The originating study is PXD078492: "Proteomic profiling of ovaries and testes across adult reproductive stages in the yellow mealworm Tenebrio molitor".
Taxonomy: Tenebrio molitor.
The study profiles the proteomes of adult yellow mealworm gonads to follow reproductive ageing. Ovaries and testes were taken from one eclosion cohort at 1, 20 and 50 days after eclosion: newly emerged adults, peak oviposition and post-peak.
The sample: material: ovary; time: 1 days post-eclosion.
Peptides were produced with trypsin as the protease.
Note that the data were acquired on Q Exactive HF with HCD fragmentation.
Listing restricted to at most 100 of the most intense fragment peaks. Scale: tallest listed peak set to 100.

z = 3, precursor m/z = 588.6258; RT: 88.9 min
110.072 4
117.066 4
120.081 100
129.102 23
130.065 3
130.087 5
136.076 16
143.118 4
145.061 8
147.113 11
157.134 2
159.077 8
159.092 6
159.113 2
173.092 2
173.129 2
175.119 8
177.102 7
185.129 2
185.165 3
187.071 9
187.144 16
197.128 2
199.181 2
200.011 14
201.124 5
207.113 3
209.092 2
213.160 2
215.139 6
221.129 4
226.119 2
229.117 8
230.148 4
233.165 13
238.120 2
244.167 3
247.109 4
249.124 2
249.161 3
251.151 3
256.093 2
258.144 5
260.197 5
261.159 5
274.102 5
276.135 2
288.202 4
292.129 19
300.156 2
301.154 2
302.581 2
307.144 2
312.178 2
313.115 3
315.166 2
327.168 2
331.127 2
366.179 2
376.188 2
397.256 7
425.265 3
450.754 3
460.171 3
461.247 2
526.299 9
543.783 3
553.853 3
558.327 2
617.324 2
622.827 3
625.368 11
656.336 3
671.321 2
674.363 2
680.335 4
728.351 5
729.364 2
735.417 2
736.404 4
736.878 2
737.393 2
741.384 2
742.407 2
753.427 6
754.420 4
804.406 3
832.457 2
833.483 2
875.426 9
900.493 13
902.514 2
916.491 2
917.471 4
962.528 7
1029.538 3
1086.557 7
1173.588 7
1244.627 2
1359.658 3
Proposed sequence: SGFIDASGEFQVEHIK
Probability correct: 99%
Modified residues: none
Calculated mass: 1762.8526 Da
Mass error: +1.7 ppm
Bonds covered: 14 of 15
From protein: 12 kDa hemolymph protein c (Q7YWD6)
Organism: Tenebrio molitor
Order taken from the database: S1-G2
Fragment assignments: 110.07 immonium H, 117.07 a_2, 120.08 immonium F, 129.10 y_1-H2O, 130.09 y_1-NH3, 145.06 b_2, 147.11 y_1, 159.08 int(AS), 187.07 int(DA), 201.12 int(ID-CO), 229.12 int(ID), 233.17 int(FI-CO), 251.15 int(HI), 256.09 int(DAS-H2O), 260.20 y_2, 261.16 int(FI), 274.10 int(DAS), 276.14 int(FQ), 292.13 b_3, 300.16 int(IDA), 331.13 int(DASG), 366.18 int(VEH), 376.19 int(FID), 397.26 y_3, 450.75 y_7 2+, 526.30 y_4, 543.78 y_9 2+, 622.83 y_11 2+, 625.37 y_5, 671.32 y_12-H2O 2+, 680.34 y_12 2+, 728.35 y_13-NH3 2+, 735.42 y_6-H2O, 736.40 y_6-NH3, 736.88 y_13 2+, 753.43 y_6, 900.49 y_7, 1029.54 y_8, 1086.56 y_9, 1173.59 y_10, 1244.63 y_11, 1359.66 y_12